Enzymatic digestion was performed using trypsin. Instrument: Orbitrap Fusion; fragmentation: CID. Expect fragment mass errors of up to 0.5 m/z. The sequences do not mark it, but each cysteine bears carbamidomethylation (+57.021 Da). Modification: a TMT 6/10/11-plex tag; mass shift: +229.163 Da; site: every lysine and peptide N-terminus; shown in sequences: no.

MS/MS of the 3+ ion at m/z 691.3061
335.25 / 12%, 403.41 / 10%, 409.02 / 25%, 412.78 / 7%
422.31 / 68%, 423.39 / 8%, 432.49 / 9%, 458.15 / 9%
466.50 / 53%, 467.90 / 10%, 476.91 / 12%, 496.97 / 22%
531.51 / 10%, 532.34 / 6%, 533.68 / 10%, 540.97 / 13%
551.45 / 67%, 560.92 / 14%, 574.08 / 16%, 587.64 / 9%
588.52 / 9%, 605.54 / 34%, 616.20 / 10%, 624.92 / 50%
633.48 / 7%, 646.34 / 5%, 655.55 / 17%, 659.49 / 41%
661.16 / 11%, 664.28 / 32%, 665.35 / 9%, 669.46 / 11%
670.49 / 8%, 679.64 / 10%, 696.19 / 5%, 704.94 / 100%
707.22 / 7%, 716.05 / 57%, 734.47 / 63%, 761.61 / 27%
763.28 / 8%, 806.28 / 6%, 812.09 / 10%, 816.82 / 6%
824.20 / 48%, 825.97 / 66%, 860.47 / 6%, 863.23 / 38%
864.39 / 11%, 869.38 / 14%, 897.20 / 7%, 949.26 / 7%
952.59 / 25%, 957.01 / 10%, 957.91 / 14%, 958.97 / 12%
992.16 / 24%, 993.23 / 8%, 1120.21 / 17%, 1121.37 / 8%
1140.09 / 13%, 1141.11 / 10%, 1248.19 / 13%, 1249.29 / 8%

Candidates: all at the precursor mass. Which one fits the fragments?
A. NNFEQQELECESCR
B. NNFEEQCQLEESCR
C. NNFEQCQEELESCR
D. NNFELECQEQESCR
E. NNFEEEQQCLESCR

E, namely NNFEEEQQCLESCR.

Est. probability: 99%
Assignments: 704.94: b9²⁺, 422.31: y3, 551.45: y4, 825.97: b11²⁺, 734.47: b4 or y11²⁺, 624.92: b8²⁺, 824.20: y6, 863.23: b5, 605.54: y9²⁺ or b3, 664.28: y5, 761.61: b10²⁺, 952.59: y7, 869.38: b12²⁺, 560.92: b7²⁺, 540.97: y8²⁺, 476.91: y7²⁺, 335.25: y2, 864.39: b5 iso1, 467.90: y7-H2O²⁺, 458.15: b2, 665.35: y5 iso1, 423.39: y3 iso1, 949.26: b13²⁺, 412.78: y6²⁺, 816.82: b11-H2O²⁺, 806.28: y6-H2O, 860.47: b12-H2O²⁺, 646.34: y5-H2O